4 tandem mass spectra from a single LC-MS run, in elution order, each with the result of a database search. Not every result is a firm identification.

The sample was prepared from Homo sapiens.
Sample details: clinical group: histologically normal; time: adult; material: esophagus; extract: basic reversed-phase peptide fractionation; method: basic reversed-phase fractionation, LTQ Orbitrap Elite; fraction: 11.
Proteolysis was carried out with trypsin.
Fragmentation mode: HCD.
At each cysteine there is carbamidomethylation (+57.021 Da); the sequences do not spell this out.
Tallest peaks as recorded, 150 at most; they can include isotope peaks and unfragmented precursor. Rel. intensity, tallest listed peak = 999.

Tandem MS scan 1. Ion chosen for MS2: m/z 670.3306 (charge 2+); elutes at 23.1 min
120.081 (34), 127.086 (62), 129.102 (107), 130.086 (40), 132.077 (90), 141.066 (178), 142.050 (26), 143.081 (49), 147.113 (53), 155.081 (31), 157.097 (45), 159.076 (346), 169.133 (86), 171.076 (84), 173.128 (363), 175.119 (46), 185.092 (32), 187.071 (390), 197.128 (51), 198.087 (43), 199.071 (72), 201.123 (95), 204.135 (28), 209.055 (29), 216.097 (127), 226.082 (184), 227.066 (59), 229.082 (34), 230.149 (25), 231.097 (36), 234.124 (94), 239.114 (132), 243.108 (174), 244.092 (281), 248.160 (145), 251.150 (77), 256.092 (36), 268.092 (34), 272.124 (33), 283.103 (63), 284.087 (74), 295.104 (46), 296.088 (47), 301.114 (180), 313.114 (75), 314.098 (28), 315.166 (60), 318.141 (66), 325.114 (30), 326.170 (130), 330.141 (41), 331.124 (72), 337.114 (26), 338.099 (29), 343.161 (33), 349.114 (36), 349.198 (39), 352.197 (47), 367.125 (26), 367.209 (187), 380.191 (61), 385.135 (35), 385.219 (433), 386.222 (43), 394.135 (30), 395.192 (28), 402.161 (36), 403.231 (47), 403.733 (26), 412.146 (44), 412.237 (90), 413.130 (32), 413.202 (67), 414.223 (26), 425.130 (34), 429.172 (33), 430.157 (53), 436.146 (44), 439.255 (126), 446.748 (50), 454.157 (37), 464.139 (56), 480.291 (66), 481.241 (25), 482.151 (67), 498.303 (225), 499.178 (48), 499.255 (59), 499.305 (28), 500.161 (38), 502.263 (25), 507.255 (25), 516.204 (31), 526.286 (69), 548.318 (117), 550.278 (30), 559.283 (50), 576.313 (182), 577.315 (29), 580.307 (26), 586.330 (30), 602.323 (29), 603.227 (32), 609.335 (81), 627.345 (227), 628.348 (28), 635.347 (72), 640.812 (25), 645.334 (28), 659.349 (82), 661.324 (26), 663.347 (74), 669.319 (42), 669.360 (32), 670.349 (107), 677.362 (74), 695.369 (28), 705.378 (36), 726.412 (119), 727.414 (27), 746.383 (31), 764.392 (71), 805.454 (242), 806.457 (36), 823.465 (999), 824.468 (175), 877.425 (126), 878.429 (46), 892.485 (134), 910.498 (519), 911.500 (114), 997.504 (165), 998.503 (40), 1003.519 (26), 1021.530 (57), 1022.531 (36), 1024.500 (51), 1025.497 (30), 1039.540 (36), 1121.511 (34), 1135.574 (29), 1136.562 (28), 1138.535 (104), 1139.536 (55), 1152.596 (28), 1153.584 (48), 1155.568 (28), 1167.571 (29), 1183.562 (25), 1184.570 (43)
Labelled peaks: 147.113 [y1]; 248.160 [y2]; 385.219 [y3]; 498.303 [y4]; 627.345 [y5]; 726.412 [y6]; 823.465 [y7]; 412.237 [y7^2]; 910.498 [y8]; 1039.540 [y9]; 1153.584 [y10]; 187.071 [b2]; 301.114 [b3]; 430.157 [b4]; 129.102 [y1-H2O]; 130.086 [y1-NH3]; 230.149 [y2-H2O]; 367.209 [y3-H2O]; 480.291 [y4-H2O]; 609.335 [y5-H2O]; 805.454 [y7-H2O]; 403.231 [y7-H2O^2]; 892.485 [y8-H2O]; 446.748 [y8-H2O^2]; 1021.530 [y9-H2O]; 1135.574 [y10-H2O]; 1136.562 [y10-NH3]; 283.103 [b3-H2O]; 284.087 [b3-NH3]; 412.146 [b4-H2O]; 413.130 [b4-NH3]; 499.178 [b5-H2O]; 500.161 [b5-NH3]; 159.076 [a2]; 402.161 [a4]; 661.324 [p-H2O^2]; 157.097 [internal-SP-CO]; 169.133 [internal-PV-CO]; 185.092 [internal-SP]; 197.128 [internal-PV]; 216.097 [internal-EN-CO]; 226.082 [internal-EN-H2O]; 239.114 [internal-HT]; 244.092 [internal-EN]; 251.150 [internal-LH]; 313.114 [internal-NQ[Deamidated]S-H2O]; 326.170 [internal-PVE]; 331.124 [internal-NQ[Deamidated]S]; 352.197 [internal-LHT]; 380.191 [internal-ELH]; 413.202 [internal-Q[Deamidated]SPV]; 439.255 [internal-PVEL]; 481.241 [internal-ELHT]; 576.313 [internal-PVELH]; 677.362 [internal-PVELHT]; 386.222 [y3+i]; 403.733 [y7-H2O^2+i]; 499.305 [y4+i]; 577.315 [internal-PVELH+i]; 628.348 [y5+i]; 727.414 [y6+i]; 806.457 [y7-H2O+i]; 824.468 [y7+i]; 911.500 [y8+i]; 1022.531 [y9-H2O+i]
Ranking:
1. GENQ[Deamidated]SPVELHTK 99%
Chemical formula: C56H90N16O22
Error: +3.8 ppm
Observed mass: 1338.647 Da

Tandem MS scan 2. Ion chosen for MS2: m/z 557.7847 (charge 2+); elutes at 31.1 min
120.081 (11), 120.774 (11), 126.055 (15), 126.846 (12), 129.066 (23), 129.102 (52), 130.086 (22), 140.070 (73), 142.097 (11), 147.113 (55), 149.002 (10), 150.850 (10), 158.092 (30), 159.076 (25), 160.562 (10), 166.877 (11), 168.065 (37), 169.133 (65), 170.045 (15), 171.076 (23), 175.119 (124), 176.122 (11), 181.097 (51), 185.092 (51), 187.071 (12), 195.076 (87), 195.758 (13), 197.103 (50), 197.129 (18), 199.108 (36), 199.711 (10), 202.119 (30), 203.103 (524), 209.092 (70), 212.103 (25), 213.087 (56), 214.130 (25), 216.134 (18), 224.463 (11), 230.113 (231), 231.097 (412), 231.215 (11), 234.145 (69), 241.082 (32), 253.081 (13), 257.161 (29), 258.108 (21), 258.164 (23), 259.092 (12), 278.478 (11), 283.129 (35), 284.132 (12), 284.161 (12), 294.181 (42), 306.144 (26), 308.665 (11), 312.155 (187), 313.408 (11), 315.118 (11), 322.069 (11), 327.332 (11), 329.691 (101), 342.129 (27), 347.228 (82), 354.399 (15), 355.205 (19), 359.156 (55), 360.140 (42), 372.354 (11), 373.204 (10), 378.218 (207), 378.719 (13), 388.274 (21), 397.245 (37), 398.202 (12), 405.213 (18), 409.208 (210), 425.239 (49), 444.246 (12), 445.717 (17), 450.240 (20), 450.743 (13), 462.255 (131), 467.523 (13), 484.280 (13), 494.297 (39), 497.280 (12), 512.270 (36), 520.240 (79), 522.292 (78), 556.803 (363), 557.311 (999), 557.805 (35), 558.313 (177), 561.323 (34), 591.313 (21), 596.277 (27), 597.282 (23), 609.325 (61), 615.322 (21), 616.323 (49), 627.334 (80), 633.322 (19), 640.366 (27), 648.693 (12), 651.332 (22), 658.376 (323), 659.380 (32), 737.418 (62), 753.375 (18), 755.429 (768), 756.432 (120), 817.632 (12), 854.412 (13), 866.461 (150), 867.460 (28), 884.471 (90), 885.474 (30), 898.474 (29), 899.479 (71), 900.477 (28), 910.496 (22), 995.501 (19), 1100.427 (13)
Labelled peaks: 147.113 [y1]; 234.145 [y2]; 347.228 [y3]; 462.255 [y4]; 561.323 [y5]; 658.376 [y6]; 329.691 [y6^2]; 755.429 [y7]; 378.218 [y7^2]; 884.471 [y8]; 231.097 [b2]; 360.140 [b3]; 129.102 [y1-H2O]; 130.086 [y1-NH3]; 216.134 [y2-H2O]; 444.246 [y4-H2O]; 640.366 [y6-H2O]; 737.418 [y7-H2O]; 866.461 [y8-H2O]; 995.501 [y9-H2O]; 213.087 [b2-H2O]; 342.129 [b3-H2O]; 203.103 [a2]; 169.133 [internal-PV-CO]; 197.129 [internal-PV]; 241.082 [internal-Q[Deamidated]E-H2O]; 259.092 [internal-Q[Deamidated]E]; 294.181 [internal-PPV]; 312.155 [internal-PVD]; 409.208 [internal-PPVD]; 425.239 [internal-PVDL]; 512.270 [internal-PVDLS]; 522.292 [internal-PPVDL]; 609.325 [internal-PPVDLS]; 378.719 [y7^2+i]; 659.380 [y6+i]; 756.432 [y7+i]; 867.460 [y8-H2O+i]; 885.474 [y8+i]
Ranking:
1. TQ[Deamidated]EPPVDLSK 98%
Chemical formula: C48H79N11O19
Error: -0.5 ppm
Observed mass: 1113.555 Da

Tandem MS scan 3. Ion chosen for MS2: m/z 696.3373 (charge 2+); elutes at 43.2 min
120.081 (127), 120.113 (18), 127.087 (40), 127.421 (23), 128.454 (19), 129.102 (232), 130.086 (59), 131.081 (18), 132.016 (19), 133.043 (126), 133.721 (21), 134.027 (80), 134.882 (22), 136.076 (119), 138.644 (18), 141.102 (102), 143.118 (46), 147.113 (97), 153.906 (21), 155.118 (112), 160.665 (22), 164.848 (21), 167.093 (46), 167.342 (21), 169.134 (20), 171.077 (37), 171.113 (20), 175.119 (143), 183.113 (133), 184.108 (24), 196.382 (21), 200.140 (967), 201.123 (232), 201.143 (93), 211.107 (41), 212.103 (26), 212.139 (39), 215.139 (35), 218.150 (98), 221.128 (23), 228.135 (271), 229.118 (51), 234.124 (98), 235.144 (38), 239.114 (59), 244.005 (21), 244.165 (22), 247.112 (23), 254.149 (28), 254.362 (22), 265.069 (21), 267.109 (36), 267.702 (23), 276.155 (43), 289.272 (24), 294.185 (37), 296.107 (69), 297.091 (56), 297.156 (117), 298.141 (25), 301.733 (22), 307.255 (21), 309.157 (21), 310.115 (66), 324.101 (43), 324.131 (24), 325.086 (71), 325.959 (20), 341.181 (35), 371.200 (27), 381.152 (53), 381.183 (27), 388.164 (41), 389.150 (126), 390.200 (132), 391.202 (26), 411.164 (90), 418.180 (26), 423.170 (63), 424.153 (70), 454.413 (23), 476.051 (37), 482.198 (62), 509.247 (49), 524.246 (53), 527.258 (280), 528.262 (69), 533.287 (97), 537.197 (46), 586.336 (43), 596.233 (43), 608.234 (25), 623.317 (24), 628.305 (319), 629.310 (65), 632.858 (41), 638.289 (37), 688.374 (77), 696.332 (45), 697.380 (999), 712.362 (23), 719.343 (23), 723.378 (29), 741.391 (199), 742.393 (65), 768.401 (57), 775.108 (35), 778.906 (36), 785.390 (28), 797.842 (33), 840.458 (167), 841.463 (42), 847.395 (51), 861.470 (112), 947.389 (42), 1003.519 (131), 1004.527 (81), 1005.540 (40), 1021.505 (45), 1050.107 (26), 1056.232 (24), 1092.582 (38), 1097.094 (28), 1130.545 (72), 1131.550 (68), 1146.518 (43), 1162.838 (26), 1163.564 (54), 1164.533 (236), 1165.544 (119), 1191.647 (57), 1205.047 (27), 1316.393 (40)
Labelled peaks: 147.113 [y1]; 218.150 [y2]; 390.200 [y4]; 527.258 [y5]; 628.305 [y6]; 741.391 [y7]; 371.200 [y7^2]; 840.458 [y8]; 1003.519 [y9]; 229.118 [b2]; 389.150 [b3]; 129.102 [y1-H2O]; 130.086 [y1-NH3]; 200.140 [y2-H2O]; 509.247 [y5-H2O]; 723.378 [y7-H2O]; 1146.518 [y10-NH3]; 211.107 [b2-H2O]; 847.395 [b7-H2O]; 201.123 [a2]; 696.332 [p^2]; 310.115 [internal-HGD]; 381.152 [internal-HGDA]; 411.164 [internal-THGD]; 423.170 [internal-CYV]; 133.043 [imm(C(cam))]; 136.076 [imm(Y)]; 201.143 [y2-H2O+i]; 391.202 [y4+i]; 528.262 [y5+i]; 629.310 [y6+i]; 742.393 [y7+i]; 841.463 [y8+i]; 1004.527 [y9+i]
Ranking:
1. N[Deamidated]ICYVITHGDAK 95%
2. NICYVITHGDAK selected as M+1 5%
The 1 Da shift has two readings: isotope or deamidation.
Chemical formula: C60H94N16O20S
Error: +3.6 ppm
Observed mass: 1390.660 Da

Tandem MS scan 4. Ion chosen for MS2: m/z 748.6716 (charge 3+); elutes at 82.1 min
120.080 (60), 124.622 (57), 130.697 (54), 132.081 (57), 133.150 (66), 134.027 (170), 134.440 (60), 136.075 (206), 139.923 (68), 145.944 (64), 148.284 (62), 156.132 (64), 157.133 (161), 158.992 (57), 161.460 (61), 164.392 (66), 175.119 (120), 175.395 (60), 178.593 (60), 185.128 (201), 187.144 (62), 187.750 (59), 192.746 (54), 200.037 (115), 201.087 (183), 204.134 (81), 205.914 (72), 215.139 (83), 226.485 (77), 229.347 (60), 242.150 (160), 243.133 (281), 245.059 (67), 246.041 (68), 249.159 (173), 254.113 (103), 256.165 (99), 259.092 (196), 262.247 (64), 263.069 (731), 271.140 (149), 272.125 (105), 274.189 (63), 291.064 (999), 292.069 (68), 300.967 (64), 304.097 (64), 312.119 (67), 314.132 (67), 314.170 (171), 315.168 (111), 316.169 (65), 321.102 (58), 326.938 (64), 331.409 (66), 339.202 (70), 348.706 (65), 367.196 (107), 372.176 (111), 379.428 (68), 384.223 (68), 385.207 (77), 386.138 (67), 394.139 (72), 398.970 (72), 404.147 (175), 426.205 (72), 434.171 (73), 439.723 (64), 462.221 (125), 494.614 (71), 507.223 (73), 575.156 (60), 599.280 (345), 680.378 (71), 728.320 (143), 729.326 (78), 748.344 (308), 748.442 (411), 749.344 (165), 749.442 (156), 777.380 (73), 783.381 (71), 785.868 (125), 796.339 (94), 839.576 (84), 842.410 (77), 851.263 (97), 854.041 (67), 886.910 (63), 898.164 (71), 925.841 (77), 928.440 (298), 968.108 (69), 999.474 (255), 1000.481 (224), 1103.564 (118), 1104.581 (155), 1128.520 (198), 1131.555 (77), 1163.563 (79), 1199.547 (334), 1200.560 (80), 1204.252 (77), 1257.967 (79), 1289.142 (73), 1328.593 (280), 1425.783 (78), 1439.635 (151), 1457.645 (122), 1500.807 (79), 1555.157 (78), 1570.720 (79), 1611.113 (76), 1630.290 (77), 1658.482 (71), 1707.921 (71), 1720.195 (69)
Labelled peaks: 204.134 [y2]; 462.221 [y4]; 599.280 [y5]; 728.320 [y6]; 928.440 [y8]; 999.474 [y9]; 1128.520 [y10]; 1199.547 [y11]; 1328.593 [y12]; 1457.645 [y13]; 1570.720 [y14]; 785.868 [y14^2]; 315.168 [y3-H2O]; 1439.635 [y13-H2O]; 256.165 [internal-AAL]; 272.125 [internal-Q[Deamidated]AA]; 314.170 [internal-IQ[Deamidated]A]; 372.176 [internal-EIQ[Deamidated]]; 385.207 [internal-IQ[Deamidated]AA]; 729.326 [y6+i]; 1000.481 [y9+i]; 1200.560 [y11+i]
Ranking:
1. CEIQ[Deamidated]AALEEAEASLEHEEGK 45%
2. CELQ[Deamidated]AALEEAEASLEHEEGK 45%
3. CEIQAALEEAEASLEHEEGK selected as M+1 10%
Observed mass: 2242.993 Da